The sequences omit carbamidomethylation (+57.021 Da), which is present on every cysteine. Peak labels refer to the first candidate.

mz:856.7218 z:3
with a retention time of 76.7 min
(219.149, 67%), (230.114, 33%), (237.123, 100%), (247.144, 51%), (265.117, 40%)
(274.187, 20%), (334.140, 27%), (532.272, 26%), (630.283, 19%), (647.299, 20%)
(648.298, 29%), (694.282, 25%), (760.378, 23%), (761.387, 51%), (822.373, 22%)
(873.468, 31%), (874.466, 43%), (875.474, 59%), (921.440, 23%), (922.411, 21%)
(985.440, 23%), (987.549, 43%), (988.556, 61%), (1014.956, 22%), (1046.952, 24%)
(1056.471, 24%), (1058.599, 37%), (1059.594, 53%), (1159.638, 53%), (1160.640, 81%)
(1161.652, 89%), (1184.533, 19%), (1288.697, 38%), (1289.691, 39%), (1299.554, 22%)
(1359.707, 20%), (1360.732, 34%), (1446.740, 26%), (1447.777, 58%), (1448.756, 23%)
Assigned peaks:
* 694.282 = y5
* 822.373 = y6
* 985.440 = y7
* 1056.471 = y8
* 1184.533 = y9
* 1299.554 = y10
* 1046.952 = y17²⁺
* 247.144 = b2
* 630.283 = y5-CH4SO
* 921.440 = y7-CH4SO
* 1014.956 = y17-CH4SO²⁺
* 219.149 = a2
Best match: VFTQSYSLDDIDQAYKDM[Oxidation]QER
Confidence in the match: 90%
Chemical formula: C110H166N28O41S; Calculated monoisotopic mass: 2567.1486 Da; Error: -2.0 ppm; Matched intensity: 23%; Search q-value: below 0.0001; Taxon: Streptococcus mutans; Measured neutral mass: 2567.144 Da

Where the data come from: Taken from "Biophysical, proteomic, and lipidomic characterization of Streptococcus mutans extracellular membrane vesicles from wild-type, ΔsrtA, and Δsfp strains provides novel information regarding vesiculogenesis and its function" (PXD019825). Species sampled: Streptococcus mutans serotype C. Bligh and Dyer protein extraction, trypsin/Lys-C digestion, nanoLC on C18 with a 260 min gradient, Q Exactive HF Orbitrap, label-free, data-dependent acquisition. Sample details: material: cytoplasmic membrane; medium: Terleckyj defined medium; genotype: sfp deletion. The protein sample was treated with trypsin for digestion. Run on Q Exactive HF.